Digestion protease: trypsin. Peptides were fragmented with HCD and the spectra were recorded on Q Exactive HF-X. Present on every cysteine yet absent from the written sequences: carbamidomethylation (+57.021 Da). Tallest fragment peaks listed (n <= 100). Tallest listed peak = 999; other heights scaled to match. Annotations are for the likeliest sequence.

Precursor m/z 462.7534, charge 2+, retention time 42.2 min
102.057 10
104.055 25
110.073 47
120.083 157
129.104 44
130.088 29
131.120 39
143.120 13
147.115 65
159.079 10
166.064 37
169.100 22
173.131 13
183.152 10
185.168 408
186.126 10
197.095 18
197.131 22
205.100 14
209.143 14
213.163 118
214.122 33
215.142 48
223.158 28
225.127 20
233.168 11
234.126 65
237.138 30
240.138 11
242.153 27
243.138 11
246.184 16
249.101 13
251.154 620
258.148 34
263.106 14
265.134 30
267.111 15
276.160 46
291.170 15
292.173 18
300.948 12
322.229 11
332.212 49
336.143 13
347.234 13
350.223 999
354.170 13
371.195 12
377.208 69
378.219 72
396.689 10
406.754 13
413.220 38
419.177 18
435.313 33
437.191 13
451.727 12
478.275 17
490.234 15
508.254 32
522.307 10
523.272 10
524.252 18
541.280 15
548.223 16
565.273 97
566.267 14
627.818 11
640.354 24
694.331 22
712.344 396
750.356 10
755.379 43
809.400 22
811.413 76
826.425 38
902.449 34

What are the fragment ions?
102.057 (imm E), 104.055 (imm M), 120.083 (imm F), 129.104 (y1-H2O+), 130.088 (y1-NH3+), 147.115 (y1+), 185.168 (a2+), 213.163 (b2+), 258.148 (y2-H2O+), 276.160 (y2+), 336.143 (int. FGM), 377.208 (y3+), 437.191 (int. FGMT), 508.254 (y4+), 565.273 (y5+), 694.331 (y6-H2O+), 712.344 (y6+), 811.413 (y7+)

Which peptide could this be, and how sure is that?
IVFGMTEK, confident, 99%
Probably mixed in: LQELFDVQHEK (3+, m/z 462.58): 242.153 (b2+), 371.195 (b3+), 413.220 (y3+), 541.280 (y4+), 640.354 (y5+), 755.379 (y6+), 902.449 (y7+)